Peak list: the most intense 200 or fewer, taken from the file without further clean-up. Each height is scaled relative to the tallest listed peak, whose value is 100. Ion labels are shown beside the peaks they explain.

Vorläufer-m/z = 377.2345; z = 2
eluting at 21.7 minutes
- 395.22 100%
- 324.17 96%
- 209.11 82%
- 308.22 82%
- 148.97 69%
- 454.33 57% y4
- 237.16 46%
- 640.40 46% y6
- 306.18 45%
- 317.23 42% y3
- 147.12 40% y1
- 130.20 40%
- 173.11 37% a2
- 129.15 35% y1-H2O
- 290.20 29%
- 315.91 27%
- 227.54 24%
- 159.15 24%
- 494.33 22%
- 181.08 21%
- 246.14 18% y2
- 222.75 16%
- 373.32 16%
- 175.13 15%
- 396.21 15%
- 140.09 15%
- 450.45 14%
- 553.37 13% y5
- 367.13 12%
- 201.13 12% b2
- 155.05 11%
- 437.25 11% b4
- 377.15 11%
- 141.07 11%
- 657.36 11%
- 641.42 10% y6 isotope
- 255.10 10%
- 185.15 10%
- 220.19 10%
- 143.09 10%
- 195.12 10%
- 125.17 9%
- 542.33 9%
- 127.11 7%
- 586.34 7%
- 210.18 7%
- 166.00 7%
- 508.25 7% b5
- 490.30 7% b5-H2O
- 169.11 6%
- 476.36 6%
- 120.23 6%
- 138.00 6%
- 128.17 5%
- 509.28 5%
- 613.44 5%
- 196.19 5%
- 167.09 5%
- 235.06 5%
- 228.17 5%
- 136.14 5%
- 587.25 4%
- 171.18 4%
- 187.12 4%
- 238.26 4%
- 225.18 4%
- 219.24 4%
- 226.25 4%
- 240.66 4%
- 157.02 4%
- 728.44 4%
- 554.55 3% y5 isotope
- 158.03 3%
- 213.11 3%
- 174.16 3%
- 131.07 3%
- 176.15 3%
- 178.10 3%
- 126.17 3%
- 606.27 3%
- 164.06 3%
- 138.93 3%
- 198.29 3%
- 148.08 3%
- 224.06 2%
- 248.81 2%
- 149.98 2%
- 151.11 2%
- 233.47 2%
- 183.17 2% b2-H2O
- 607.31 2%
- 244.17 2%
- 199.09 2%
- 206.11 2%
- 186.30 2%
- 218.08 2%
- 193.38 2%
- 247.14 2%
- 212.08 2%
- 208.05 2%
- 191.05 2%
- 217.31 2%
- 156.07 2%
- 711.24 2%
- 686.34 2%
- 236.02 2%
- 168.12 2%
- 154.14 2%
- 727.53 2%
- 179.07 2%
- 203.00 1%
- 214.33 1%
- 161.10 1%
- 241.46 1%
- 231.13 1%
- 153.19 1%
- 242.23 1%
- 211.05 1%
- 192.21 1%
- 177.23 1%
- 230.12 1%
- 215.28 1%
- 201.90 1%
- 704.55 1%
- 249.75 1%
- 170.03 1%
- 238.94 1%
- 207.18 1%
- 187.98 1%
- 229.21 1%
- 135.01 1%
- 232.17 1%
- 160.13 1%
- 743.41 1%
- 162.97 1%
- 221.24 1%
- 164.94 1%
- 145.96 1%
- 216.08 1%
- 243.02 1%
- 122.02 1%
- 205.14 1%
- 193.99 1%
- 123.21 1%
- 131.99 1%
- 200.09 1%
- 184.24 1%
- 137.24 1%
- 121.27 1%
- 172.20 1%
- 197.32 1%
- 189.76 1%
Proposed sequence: LSVHAVK
Match probability: 0.99
Precursor error: -0.0 ppm | Backbone bonds with an ion: 6 of 6 | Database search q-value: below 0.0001 | From protein: Cell division control protein Cdc48 (MSMEG_0858, A0QQS4) | Species: Mycolicibacterium smegmatis | Order not shown by the fragments: none

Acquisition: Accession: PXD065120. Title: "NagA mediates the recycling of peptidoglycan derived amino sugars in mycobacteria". The biological material was derived from Mycolicibacterium smegmatis. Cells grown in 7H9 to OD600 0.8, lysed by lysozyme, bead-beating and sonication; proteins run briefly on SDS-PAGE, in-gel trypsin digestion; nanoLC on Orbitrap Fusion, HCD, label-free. Sample details: material: whole cells; medium: Middlebrook 7H9; time: mid-exponential phase (OD600 0.8); genotype: wild type. The protease here was trypsin. Mass spectrometer: Orbitrap Fusion. Fragment masses are of low resolution, good to about 0.5 m/z.